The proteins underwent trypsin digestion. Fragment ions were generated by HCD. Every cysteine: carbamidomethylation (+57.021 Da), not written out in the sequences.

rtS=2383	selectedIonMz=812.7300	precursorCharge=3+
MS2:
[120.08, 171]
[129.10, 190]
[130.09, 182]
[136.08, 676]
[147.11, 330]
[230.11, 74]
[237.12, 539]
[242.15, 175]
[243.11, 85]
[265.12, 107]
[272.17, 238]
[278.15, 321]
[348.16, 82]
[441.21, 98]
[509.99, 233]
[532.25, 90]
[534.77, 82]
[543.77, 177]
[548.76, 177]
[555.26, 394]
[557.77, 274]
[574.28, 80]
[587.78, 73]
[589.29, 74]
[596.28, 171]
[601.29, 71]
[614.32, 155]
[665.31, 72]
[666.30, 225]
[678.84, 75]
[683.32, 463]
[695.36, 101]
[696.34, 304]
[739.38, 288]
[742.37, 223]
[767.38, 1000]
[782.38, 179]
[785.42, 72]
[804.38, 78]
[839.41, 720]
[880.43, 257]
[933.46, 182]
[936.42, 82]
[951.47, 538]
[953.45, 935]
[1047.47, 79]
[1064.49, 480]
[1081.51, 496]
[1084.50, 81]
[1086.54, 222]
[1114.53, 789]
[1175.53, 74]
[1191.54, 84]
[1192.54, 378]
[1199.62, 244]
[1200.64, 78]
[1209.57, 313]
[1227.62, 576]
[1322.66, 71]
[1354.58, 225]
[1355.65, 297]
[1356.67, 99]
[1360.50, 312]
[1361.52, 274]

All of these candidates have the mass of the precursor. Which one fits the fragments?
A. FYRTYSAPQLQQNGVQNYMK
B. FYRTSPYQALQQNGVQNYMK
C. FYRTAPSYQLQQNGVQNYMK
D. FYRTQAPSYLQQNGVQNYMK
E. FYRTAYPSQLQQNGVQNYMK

Candidate D: FYRTQAPSYLQQNGVQNYMK. Matched b and y ions: 17 for A, 17 for B, 17 for C, 20 for D and 17 for E.

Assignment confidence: 0.99
Interpreted peaks:
m/z 767.38: b6
m/z 953.45: y8
m/z 1114.53: b9
m/z 839.41: y7
m/z 136.08: Imm-Y
m/z 1227.62: b10
m/z 951.47: b8
m/z 1081.51: y9
m/z 1064.49: y9-NH3
m/z 683.32: y5
m/z 555.26: y4
m/z 1192.54: y10-NH3
m/z 147.11: y1
m/z 278.15: y2
m/z 1209.57: y10
m/z 696.34: b5
m/z 1355.65: b11
m/z 739.38: a6
m/z 557.77: b9++
m/z 1199.62: a10
m/z 666.30: y5-NH3
m/z 742.37: b12++
m/z 1086.54: a9
m/z 129.10: y1-H2O
m/z 130.09: y1-NH3
m/z 933.46: b8-H2O
m/z 782.38: y6
m/z 548.76: b9-H2O++
m/z 242.15: int LQ
m/z 120.08: Imm-F
m/z 614.32: b10++
m/z 441.21: y3
m/z 243.11: int QN
m/z 348.16: int PSY
m/z 936.42: y8-NH3
m/z 230.11: int TQ
m/z 589.29: int PSYLQ
m/z 1322.66: y11